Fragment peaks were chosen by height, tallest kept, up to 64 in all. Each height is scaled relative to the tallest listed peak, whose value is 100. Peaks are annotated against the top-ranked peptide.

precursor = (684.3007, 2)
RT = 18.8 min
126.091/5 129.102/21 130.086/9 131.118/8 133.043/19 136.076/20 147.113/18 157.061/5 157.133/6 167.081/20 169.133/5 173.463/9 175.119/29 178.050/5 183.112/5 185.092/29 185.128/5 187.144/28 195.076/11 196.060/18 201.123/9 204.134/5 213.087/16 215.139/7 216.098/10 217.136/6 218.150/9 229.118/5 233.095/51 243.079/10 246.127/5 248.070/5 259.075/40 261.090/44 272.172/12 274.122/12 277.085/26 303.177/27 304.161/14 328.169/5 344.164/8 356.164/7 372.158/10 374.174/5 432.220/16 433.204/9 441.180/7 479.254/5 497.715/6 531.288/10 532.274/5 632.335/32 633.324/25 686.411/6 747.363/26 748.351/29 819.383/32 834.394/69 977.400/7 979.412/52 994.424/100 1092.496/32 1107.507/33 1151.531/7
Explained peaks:
m/z 175.119: y1
m/z 303.177: y2
m/z 432.220: y3
m/z 531.288: y4
m/z 632.335: y5
m/z 747.363: y6
m/z 834.394: y7
m/z 994.424: y8
m/z 497.715: y8²⁺
m/z 1107.507: y9
m/z 261.090: b2
m/z 374.174: b3
m/z 977.400: y8-NH3
m/z 243.079: b2-H2O
m/z 356.164: b3-H2O
m/z 233.095: a2
m/z 183.112: internal TV-H2O
m/z 201.123: internal TV
m/z 229.118: internal VE
m/z 246.127: internal IC(cam)-CO
m/z 248.070: internal C(cam)S
m/z 274.122: internal IC(cam)
m/z 133.043: imm C(cam)
Candidate peptides: {"EMIC(cam)SDTVEQR": "99%"}
Theoretical neutral mass: 1366.5857 Da; Backbone bonds with an ion: 9 of 10; Order taken from the database: E1-M2

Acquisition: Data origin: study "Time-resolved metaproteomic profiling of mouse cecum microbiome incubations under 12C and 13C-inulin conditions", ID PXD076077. Proteins were proteolysed with trypsin. The measurements used Orbitrap Fusion as the mass spectrometer and HCD for fragmentation.